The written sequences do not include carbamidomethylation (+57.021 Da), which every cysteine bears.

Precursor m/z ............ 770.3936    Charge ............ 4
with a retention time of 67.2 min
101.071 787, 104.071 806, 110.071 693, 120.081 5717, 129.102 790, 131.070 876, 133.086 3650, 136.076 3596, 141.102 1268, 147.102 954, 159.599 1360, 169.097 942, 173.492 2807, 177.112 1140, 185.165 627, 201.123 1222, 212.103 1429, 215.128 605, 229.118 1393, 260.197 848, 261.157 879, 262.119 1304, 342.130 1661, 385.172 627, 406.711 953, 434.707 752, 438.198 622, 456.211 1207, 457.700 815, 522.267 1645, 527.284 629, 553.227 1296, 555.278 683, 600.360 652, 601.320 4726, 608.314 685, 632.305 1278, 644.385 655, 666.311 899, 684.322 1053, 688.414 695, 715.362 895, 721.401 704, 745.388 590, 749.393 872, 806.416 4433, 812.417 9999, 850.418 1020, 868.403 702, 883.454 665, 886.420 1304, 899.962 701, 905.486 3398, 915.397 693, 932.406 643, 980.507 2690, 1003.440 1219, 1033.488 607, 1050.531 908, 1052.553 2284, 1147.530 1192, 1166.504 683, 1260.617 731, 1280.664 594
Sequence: APSAEVEM(+15.99)TAYVILAHVTAQPAPNPEDLK, 0.99
Mods: oxidation on M8
Elemental formula: C136H216N34O45S
Monoisotopic mass: 3077.5380 Da
Precursor mass error: +2.4 ppm
Matched intensity: 49%
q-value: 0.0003
Taxon: Bos taurus
Precursor neutral mass: 3077.545 Da
Marked peaks: 260.20 = y2; 601.32 = y5; 715.36 = y6; 812.42 = y7; 406.71 = y7^2+; 883.45 = y8; 980.51 = y9; 169.10 = b2; 456.21 = b5; 555.28 = b6; 684.32 = b7; 932.41 = b9; 1003.44 = b10; 1166.50 = b11; 850.42 = b16^2+; 899.96 = b17^2+; 129.10 = y1-18; 438.20 = b5-18; 666.31 = b7-18; 868.40 = b9-64; 141.10 = a2; 527.28 = a6; 201.12 = VT internal; 212.10 = PN internal; 342.13 = PED internal; 385.17 = PSAE internal; 553.23 = PNPED internal; 101.07 = imm(Q); 110.07 = imm(H); 136.08 = imm(Y)
Likely co-fragmented peptide: VEGTEPTTAFNLFVGNLNFNK (3+), giving 229.12 = b2; 261.16 = y2; 522.27 = y4; 749.39 = y6; 806.42 = y7; 886.42 = b9; 905.49 = y8; 1033.49 = b10; 1052.55 = y9; 1147.53 = b11; 1260.62 = b12

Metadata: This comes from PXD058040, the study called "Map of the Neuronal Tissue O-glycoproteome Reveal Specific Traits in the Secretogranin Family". The material is from Homo sapiens. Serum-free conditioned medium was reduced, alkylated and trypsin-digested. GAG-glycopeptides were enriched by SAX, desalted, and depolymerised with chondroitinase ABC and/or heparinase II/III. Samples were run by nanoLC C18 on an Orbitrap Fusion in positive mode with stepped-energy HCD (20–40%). Conditions of this sample: strain: SH-SY5Y; material: conditioned culture medium (secretome); genotype: wild type; medium: serum-free RPMI. enzyme=trypsin. Instrument and fragmentation method: Orbitrap Fusion, HCD.